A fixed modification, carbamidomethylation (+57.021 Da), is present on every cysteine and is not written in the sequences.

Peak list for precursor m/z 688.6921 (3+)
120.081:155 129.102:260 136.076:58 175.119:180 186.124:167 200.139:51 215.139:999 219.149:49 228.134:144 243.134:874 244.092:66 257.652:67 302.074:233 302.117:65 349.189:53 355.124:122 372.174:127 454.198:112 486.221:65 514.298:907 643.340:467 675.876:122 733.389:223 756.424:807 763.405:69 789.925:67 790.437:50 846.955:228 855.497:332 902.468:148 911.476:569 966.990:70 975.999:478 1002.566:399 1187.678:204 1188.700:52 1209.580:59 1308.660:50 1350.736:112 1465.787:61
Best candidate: IEENLDYGKFVIEPLER
P(correct): 99%
Modifications: none
Calculated mass: 2063.0575 Da
Precursor error: -1.5 ppm
Intensity explained: 89%
Backbone bonds with an ion: 13 of 16
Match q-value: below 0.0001
Protein match: DNA-directed RNA polymerase subunit alpha (rpoA, A0A3S6QM59)
Position in protein: 12-28
Taxon: Liquorilactobacillus hordei
Order not shown by the fragments: G8-K9, P14-E16
Annotation: {"Imm-F": 120.081, "Imm-Y": 136.076, "y1+": 175.119, "int. GK": 186.124, "int. NL-CO": 200.139, "a2+": 215.139, "int. NL": 228.134, "b2+": 243.134, "int. EN": 244.092, "y4++": 257.652, "int. YGK": 349.189, "b3+": 372.174, "b4+": 486.221, "y4+": 514.298, "y5+": 643.340, "y11++": 675.876, "y12++": 733.389, "y6+": 756.424, "y13++": 789.925, "y14++": 846.955, "y7+": 855.497, "y15-H2O++": 902.468, "y15++": 911.476, "y16-H2O++": 966.990, "y16++": 975.999, "y8+": 1002.566, "y10+": 1187.678, "b10+": 1209.580, "b11+": 1308.660, "y11+": 1350.736, "y12+": 1465.787}

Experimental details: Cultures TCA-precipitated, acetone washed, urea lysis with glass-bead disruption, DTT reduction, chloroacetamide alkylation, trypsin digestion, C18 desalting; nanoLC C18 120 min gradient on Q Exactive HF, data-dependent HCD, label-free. The sample: organism: Liquorilactobacillus hordei; strain: TMW 1.1822; material: whole culture cells; treatment: none (single culture); time: 10 hour; medium: water kefir medium. Digestion enzyme: trypsin. The instrument was Q Exactive HF, and the fragmentation method was HCD.